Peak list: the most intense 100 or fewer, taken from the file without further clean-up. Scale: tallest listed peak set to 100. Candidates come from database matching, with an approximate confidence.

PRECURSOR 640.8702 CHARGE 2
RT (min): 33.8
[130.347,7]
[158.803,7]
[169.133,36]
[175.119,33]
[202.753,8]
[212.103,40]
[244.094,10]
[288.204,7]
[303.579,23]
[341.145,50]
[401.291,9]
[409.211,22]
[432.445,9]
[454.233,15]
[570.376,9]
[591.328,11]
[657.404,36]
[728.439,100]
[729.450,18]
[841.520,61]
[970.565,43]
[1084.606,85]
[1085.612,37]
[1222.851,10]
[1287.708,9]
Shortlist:
1. VPNELAQQIIR 0.99
Mods: none
Elemental formula: C56H97N17O17
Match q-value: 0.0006
Protein: Elongation factor 2 (fusA, P61877)
Species: Pyrococcus furiosus
Neutral mass: 1279.726 Da
Order taken from the database: none
Interpreted peaks:
y1 175.12
y2 288.20
y3 401.29
y5 657.40
y6 728.44
y7 841.52
y8 970.57
y9 1084.61
y10 2+ 591.33
a2 169.13
int(PN) 212.10
int(NE) 244.09
int(PNE) 341.15
y9 13C 1085.61

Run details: Sampled organism(s): Pyrococcus furiosus. Conditions of this sample: strain: HisOnly; material: His-tag affinity eluate from cell lysate; genotype: plasmid expressing 6xHis-tag only; treatment: pulldown bait: His-tag only (control); time: 12 hours growth; medium: half-strength SME with yeast extract, peptone, pyruvate; setting: 95 °C, anaerobic. Protein digestion was performed with trypsin. Mass spectrometer: Q Exactive HF.